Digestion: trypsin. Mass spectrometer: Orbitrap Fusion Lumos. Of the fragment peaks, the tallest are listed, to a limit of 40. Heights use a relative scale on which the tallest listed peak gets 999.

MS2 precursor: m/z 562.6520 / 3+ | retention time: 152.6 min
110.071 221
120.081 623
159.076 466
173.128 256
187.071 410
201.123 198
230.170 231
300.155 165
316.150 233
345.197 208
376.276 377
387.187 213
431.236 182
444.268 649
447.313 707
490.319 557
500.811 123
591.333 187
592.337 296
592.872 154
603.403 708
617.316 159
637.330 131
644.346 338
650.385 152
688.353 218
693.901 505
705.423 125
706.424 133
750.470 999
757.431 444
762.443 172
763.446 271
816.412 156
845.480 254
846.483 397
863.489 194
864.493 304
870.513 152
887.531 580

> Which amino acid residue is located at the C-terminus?
Lysine, symbol K.

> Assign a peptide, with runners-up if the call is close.
#1 DALSDLALHFLNK[TMT6plex] | very high, 99%

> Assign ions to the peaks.
110.071 (H immonium), 120.081 (F immonium), 159.076 (a2), 173.128 (int. LS-28), 187.071 (b2), 201.123 (int. LS), 230.170 (whole tag), 300.155 (b3), 316.150 (int. LSD), 376.276 (y1), 387.187 (b4), 444.268 (y5^2), 490.319 (y2), 500.811 (y6^2), 592.872 (y8^2), 603.403 (y3), 650.385 (y9^2), 693.901 (y10^2), 750.470 (y4), 887.531 (y5)